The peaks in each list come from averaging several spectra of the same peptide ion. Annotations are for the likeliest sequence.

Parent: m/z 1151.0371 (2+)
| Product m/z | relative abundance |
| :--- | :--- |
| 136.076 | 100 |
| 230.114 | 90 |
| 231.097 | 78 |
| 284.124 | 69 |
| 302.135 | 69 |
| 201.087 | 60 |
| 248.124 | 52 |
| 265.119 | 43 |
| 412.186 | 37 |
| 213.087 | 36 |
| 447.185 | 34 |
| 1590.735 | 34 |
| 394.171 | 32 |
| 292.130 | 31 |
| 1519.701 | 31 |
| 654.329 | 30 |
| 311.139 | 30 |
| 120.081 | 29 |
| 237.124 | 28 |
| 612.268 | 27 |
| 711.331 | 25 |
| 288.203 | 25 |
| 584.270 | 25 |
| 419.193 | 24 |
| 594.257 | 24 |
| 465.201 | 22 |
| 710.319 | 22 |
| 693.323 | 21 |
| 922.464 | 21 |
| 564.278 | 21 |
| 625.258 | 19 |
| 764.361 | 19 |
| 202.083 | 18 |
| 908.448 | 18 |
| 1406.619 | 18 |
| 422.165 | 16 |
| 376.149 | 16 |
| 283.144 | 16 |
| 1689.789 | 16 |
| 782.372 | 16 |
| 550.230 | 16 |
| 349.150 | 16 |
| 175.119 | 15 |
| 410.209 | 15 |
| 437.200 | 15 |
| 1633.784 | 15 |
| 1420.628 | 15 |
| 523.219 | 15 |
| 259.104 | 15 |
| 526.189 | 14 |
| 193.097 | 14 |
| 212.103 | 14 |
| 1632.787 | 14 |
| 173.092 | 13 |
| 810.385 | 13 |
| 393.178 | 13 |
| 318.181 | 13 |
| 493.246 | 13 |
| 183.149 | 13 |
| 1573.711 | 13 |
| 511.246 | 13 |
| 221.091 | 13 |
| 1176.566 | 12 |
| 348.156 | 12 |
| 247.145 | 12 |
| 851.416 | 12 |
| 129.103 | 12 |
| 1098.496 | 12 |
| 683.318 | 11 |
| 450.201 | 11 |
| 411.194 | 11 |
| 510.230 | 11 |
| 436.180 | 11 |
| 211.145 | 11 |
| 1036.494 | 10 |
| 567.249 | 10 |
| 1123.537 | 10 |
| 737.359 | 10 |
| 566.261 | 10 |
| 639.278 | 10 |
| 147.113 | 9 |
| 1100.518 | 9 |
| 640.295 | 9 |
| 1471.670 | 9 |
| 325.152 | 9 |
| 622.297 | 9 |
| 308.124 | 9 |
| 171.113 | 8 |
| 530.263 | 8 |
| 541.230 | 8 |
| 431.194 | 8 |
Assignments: 248.124 [y2] | 411.194 [y3] | 1176.566 [y11] | 1406.619 [y13] | 1590.735 [y15] | 1689.789 [y16] | 201.087 [b2] | 302.135 [b3] | 465.201 [b4] | 612.268 [b5] | 711.331 [b6] | 782.372 [b7] | 1420.628 [b13] | 1519.701 [b14] | 1632.787 [b15] | 230.114 [y2-H2O] | 231.097 [y2-NH3] | 393.178 [y3-H2O] | 450.201 [y4-H2O] | 1573.711 [y15-NH3] | 284.124 [b3-H2O] | 447.185 [b4-H2O] | 594.257 [b5-H2O] | 693.323 [b6-H2O] | 764.361 [b7-H2O] | 173.092 [a2] | 437.200 [a4] | 584.270 [a5] | 171.113 [int VA] | 193.097 [int GY-CO] | 202.083 [int NS] | 221.091 [int GY] | 237.124 [int TY-CO] | 247.145 [int FV] | 259.104 [int NSG] | 265.119 [int TY] | 283.144 [int YF-CO] | 292.130 [int YQ] | 308.124 [int SGY] | 311.139 [int YF] | 318.181 [int FVA] | 349.150 [int GYQ] | 394.171 [int TYF-H2O] | 410.209 [int YFV] | 412.186 [int TYF] | 422.165 [int NSGY] | 436.180 [int SGYQ] | 541.230 [int ETYF] | 120.081 [immonium F] | 136.076 [immonium Y] | 1633.784 [b15 iso1]
First choice: AETYFVALDDTGHVINSGYQT
Estimated probability: 0.99
PTMs: none | Molecular formula: C102H149N25O36 | Protein match: Osmotically-inducible putative lipoprotein OsmE (osmE, P0ADB1) | Stretches of unproven order: A1-E2, T11-H13, N16-G18, Q20-T21

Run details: The origin of the sample is Escherichia coli. How were the ions fragmented? By HCD.